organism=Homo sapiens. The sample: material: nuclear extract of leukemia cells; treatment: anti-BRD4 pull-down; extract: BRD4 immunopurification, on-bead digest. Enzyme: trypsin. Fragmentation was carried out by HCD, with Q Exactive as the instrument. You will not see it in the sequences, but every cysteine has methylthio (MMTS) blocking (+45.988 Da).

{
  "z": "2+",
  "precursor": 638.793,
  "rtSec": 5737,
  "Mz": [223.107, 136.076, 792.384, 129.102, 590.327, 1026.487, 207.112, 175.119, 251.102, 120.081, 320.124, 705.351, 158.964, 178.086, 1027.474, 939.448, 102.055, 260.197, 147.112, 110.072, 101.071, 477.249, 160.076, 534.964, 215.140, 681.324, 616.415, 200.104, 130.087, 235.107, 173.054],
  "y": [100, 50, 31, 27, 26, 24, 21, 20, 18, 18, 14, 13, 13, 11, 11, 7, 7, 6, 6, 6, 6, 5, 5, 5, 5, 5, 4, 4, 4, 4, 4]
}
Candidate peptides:
- SYSFSDLNSTR | 99%
Modifications: none | Protein: Emerin (EMD, P50402) | Protein positions: 58-68 | Cleavage: one end was not made by the enzyme | Order not shown by the fragments: S1-Y2, N8-T10
Explained peaks: {"120.08": "Imm-F", "136.08": "Imm-Y", "175.12": "y1+", "207.11": "int(SF-CO)", "223.11": "a2+", "235.11": "int(SF)", "251.10": "b2+", "320.12": "b3-H2O+", "477.25": "y4+", "590.33": "y5+", "705.35": "y6+", "792.38": "y7+", "939.45": "y8+", "1026.49": "y9+"}